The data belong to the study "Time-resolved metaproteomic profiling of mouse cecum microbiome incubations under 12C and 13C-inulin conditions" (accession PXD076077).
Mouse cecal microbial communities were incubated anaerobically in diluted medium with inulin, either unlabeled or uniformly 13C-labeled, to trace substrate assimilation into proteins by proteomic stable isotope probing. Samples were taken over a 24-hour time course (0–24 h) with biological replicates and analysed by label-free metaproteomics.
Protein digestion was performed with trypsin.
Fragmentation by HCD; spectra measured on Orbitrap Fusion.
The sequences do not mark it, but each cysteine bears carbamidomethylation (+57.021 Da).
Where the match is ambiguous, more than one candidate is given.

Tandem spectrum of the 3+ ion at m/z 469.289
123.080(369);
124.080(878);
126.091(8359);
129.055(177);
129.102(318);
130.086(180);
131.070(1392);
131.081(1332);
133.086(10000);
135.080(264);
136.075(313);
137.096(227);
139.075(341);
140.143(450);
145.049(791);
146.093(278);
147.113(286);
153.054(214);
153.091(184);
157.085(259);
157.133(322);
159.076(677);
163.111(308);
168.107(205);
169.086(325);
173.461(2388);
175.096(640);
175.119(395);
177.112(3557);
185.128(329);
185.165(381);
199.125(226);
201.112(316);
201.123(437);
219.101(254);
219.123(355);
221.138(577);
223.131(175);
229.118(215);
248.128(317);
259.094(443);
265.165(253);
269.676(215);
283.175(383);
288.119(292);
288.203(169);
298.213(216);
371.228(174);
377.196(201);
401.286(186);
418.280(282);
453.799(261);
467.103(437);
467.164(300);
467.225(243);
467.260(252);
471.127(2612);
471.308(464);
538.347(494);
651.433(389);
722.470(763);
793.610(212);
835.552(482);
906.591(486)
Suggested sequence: SAEVLALALHLLR, 90%
Modified residues: none
Share of listed intensity explained: 13%
Cleavages seen: 10 of 12
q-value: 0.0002
Observed mass: 1404.845 Da
Order not shown by the fragments: S1-A2, V4-L5
Peak annotations:
- 131.081: a2
- 722.470: y6
- 159.076: b2
- 538.347: y4
- 906.591: y8
- 835.552: y7
- 175.119: y1
- 651.433: y5
- 288.119: b3
- 418.280: y7 2+
- 453.799: y8 2+
- 269.676: y4 2+
- 401.286: y3
- 288.203: y2